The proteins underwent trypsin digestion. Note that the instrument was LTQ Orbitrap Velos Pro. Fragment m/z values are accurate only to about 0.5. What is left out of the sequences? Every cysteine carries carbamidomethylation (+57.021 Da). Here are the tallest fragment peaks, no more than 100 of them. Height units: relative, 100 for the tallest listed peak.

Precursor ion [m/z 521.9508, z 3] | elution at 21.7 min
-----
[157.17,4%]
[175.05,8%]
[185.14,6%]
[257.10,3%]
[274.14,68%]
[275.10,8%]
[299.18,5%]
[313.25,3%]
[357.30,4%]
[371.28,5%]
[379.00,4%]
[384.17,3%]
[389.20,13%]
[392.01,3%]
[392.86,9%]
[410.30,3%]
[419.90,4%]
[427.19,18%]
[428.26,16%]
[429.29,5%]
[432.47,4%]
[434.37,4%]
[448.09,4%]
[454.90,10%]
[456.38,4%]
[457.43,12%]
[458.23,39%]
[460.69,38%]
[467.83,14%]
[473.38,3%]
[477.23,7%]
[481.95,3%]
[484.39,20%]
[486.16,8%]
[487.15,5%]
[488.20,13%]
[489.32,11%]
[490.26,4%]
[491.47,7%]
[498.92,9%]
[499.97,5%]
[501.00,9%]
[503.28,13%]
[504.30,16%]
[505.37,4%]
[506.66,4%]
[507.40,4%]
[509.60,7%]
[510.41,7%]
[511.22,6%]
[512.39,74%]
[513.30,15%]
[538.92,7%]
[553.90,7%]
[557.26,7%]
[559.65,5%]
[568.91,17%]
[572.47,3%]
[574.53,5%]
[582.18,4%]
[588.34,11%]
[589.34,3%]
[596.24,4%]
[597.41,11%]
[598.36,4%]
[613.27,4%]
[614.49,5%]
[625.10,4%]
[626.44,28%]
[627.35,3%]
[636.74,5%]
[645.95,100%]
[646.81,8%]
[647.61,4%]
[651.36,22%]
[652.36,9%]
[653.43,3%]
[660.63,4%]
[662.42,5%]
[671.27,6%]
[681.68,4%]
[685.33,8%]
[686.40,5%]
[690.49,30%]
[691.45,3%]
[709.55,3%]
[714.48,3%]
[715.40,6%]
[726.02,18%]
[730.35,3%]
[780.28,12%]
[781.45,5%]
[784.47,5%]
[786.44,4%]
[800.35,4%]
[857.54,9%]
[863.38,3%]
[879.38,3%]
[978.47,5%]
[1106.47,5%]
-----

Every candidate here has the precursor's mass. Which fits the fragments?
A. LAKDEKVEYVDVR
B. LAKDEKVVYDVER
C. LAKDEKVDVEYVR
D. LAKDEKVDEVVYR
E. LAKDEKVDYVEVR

A.

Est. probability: 99%
Fragment ions:
| m/z | ion |
|---|---|
| 175.05 | y1 |
| 274.14 | y2 |
| 389.20 | y3 |
| 488.20 | y4 |
| 651.36 | y5 |
| 780.28 | y6 |
| 879.38 | y7 |
| 504.30 | y8++ |
| 568.91 | y9++ |
| 626.44 | y10++ |
| 690.49 | y11++ |
| 460.69 | y11+++ |
| 726.02 | y12++ |
| 484.39 | y12+++ |
| 185.14 | b2 |
| 313.25 | b3 |
| 557.26 | b5 |
| 685.33 | b6 |
| 784.47 | b7 |
| 457.43 | b8++ |
| 588.34 | b10++ |
| 645.95 | b11++ |
| 257.10 | y2-NH3 |
| 392.86 | b7++ or b10+++ |
| 652.36 | y5 M+1 |
| 781.45 | y6 M+1 |